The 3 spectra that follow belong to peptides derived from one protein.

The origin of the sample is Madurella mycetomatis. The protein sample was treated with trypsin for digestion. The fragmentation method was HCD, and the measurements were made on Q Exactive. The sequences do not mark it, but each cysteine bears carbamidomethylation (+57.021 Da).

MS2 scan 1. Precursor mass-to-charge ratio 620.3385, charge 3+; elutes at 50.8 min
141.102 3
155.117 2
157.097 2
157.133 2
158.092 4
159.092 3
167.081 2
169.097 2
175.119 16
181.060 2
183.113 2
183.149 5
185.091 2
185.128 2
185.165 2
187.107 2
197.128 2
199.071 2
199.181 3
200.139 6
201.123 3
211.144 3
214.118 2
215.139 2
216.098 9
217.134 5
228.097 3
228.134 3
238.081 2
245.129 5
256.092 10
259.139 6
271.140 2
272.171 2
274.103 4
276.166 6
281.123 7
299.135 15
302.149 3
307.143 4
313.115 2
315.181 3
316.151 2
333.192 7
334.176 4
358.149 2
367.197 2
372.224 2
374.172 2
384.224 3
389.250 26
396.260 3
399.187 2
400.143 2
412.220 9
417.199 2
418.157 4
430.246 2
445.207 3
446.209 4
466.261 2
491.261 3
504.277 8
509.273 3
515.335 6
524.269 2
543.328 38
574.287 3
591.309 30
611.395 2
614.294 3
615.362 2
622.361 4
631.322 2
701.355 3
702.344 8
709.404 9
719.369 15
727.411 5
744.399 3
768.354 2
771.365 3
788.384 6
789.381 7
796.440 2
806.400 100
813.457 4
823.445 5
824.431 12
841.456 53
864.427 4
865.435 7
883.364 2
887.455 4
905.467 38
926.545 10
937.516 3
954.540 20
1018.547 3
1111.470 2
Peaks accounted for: 175.119 y1 +R, 276.166 y2 +T, 389.250 y3 +L, 504.277 y4 +D, 591.309 y5 +S, 719.369 y6 +Q, 806.400 y7 +S, 905.467 y8 +V, 1018.547 y9 +I, 333.192 b3 +KGF, 430.246 b4 +P, 543.328 b5 +L, 272.171 b5 2+, 727.411 b7 +PS, 841.456 b8 +N, 954.540 b9 +I, 158.092 y1-NH3, 259.139 y2-NH3, 372.224 y3-NH3, 574.287 y5-NH3, 701.355 y6-H2O, 702.344 y6-NH3, 788.384 y7-H2O, 789.381 y7-NH3, 887.455 y8-H2O, 169.097 b2-NH3, 315.181 b3-H2O, 709.404 b7-H2O, 823.445 b8-H2O, 824.431 b8-NH3, 937.516 b9-NH3, 515.335 a5, 813.457 a8, 926.545 a9, 157.097 PS-CO internal, 167.081 PS-H2O internal, 183.149 PL-CO internal, 185.091 PS internal, 187.107 VS internal, 197.128 LT-H2O internal, 200.139 NI-CO internal, 211.144 PL internal, 215.139 LT internal, 216.098 SQ internal, 217.134 FP-CO internal, 228.134 NI internal, 245.129 FP internal, 281.123 PSN-H2O internal, 299.135 PSN internal, 302.149 GFP internal, 316.151 SDL internal, 412.220 LPSN internal, 417.199 SDLT internal, 418.157 SQSD internal, 509.273 PLPSN internal
Top candidate: KGFPLPSNIVSQSDLTR - very strong, 99%

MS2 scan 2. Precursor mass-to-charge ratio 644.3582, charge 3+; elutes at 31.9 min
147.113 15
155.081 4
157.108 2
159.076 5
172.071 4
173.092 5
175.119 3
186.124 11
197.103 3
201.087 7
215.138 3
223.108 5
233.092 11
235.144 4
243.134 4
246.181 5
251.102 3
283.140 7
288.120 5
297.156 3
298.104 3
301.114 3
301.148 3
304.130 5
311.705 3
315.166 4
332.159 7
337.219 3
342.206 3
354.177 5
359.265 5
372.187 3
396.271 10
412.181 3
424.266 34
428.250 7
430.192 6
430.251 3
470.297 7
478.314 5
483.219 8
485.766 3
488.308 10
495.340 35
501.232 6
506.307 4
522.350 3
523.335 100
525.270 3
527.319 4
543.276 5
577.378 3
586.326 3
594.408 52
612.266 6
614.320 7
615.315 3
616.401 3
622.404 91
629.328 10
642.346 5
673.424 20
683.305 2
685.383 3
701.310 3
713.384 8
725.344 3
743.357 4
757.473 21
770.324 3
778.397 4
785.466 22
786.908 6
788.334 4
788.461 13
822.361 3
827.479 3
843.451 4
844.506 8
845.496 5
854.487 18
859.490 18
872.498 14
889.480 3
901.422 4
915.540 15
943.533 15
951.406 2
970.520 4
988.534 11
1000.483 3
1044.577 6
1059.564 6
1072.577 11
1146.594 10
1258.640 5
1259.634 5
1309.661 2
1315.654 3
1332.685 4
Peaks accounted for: 147.113 y1 +K, 246.181 y2 +V, 359.265 y3 +L, 488.308 y4 +E, 616.401 y5 +K, 673.424 y6 +G, 337.219 y6 2+, 859.490 y8 +AD, 430.251 y8 2+, 988.534 y9 +E, 1059.564 y10 +A, 1146.594 y11 +S, 1309.661 y12 +Y, 424.266 b4, 523.335 b5 +V, 622.404 b6 +V, 311.705 b6 2+, 785.466 b7 +Y, 872.498 b8 +S, 943.533 b9 +A, 1072.577 b10 +E, 1258.640 b12 +AD, 1315.654 b13 +G, 786.908 b15 2+ +KE, 843.451 b16 2+ +L, 470.297 y4-H2O, 970.520 y9-H2O, 485.766 y9-H2O 2+, 197.103 b2-NH3, 506.307 b5-NH3, 854.487 b8-H2O, 713.384 b14-H2O 2+, 778.397 b15-NH3 2+, 396.271 a4, 495.340 a5, 594.408 a6, 757.473 a7, 844.506 a8, 915.540 a9, 1044.577 a10, 155.081 GP internal, 159.076 SA internal, 173.092 AE-CO internal, 186.124 GK internal, 201.087 AE internal, 215.138 EL-CO internal, 223.108 YS-CO internal, 233.092 YS-H2O internal, 243.134 EL internal, 251.102 YS internal, 288.120 SAE internal, 297.156 GKE-H2O internal, 301.148 DGK internal, 315.166 GKE internal, 372.187 ADGK internal, 428.250 GKEL internal, 430.192 DGKE internal, 1259.634 b12 iso1
Top candidate: RGPLVVYSAEADGKELVK - very strong, 99%

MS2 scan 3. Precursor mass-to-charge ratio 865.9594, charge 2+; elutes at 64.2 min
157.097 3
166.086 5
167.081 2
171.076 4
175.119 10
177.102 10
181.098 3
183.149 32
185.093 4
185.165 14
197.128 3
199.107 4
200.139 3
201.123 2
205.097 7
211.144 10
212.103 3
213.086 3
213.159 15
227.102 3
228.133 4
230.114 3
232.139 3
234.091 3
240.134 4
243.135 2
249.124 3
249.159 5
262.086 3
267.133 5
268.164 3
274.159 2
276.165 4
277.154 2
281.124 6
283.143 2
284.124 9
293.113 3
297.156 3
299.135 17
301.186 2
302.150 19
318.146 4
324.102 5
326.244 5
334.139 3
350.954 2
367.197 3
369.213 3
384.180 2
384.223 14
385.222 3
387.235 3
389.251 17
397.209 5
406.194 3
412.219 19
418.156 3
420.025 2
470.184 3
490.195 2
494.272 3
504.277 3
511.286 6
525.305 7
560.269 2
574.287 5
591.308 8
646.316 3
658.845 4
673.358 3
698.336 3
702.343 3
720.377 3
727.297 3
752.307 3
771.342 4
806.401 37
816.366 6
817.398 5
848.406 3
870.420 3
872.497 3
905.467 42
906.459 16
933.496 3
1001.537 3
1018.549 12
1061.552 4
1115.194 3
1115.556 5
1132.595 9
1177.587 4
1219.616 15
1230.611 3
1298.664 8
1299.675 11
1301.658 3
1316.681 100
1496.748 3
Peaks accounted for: 175.119 y1 +R, 276.165 y2 +T, 389.251 y3 +L, 504.277 y4 +D, 591.308 y5 +S, 806.401 y7 +SQ, 905.467 y8 +V, 1018.549 y9 +I, 1132.595 y10 +N, 1219.616 y11 +S, 1316.681 y12 +P, 658.845 y12 2+, 205.097 b2 +GF, 302.150 b3 +P, 574.287 y5-NH3, 702.343 y6-NH3, 1298.664 y12-H2O, 494.272 b5-H2O, 177.102 a2, 157.097 PS-CO internal, 167.081 PS-H2O internal, 183.149 PL-CO internal, 185.093 PS internal, 185.165 IV-CO internal, 200.139 NI-CO internal, 211.144 PL internal, 213.159 IV internal, 228.133 NI internal, 281.124 PSN-H2O internal, 299.135 PSN internal, 412.219 LPSN internal, 418.156 SQSD internal, 511.286 PSNIV internal, 1299.675 y12-H2O iso1
Top candidate: GFPLPSNIVSQSDLTR - very strong, 99%

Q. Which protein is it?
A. Large ribosomal subunit protein uL4 C-terminal domain-containing protein (MMYC01_208991, A0A175VVY8).

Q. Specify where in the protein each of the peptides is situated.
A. RGPLVVYSAEADGKELVK (207-224), KGFPLPSNIVSQSDLTR (273-289), GFPLPSNIVSQSDLTR (274-289).

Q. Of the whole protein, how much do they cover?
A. 35 of 364 residues (10%).